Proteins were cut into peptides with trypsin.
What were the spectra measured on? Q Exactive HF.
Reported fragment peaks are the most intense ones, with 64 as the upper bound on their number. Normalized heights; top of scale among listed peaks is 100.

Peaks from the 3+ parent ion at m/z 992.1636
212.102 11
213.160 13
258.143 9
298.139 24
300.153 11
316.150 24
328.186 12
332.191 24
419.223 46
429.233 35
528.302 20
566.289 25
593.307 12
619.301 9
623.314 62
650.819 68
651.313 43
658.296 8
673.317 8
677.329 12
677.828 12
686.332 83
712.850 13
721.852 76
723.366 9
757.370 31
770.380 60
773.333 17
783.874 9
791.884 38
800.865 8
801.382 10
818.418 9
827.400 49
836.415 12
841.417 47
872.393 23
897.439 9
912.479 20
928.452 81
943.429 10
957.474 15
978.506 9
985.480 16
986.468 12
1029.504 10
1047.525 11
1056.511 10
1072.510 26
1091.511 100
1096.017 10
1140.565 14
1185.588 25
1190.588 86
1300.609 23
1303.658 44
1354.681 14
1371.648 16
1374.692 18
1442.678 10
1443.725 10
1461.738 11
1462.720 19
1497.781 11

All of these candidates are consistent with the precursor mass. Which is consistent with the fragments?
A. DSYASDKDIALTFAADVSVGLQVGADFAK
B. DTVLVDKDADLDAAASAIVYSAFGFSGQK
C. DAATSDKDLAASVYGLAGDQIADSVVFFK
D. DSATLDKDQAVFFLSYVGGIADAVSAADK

Pick B, DTVLVDKDADLDAAASAIVYSAFGFSGQK.

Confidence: 0.99
Fragment assignments: y3 332.19, y4 419.22, y5 566.29, y6 623.31, y7 770.38, y8 841.42, y9 928.45, y10 1091.51, y11 1190.59, y12 1303.66, y13 1374.69, y14 1461.74, b3 316.15, b4 429.23, b5 528.30, b9 957.47, b10 1072.51, b11 1185.59, b11^2 593.31, b12 1300.61, b12^2 650.82, b13 1371.65, b13^2 686.33, b14 1442.68, b14^2 721.85, b15^2 757.37, b17^2 836.42, y2-NH3 258.14, y14-H2O 1443.73, b3-H2O 298.14, b13-H2O^2 677.33, b13-NH3^2 677.83, b14-H2O^2 712.85, b16-H2O^2 791.88, b17-H2O^2 827.40, prec-NH3^3 986.47, VL internal 213.16, ADL internal 300.15, LVD internal 328.19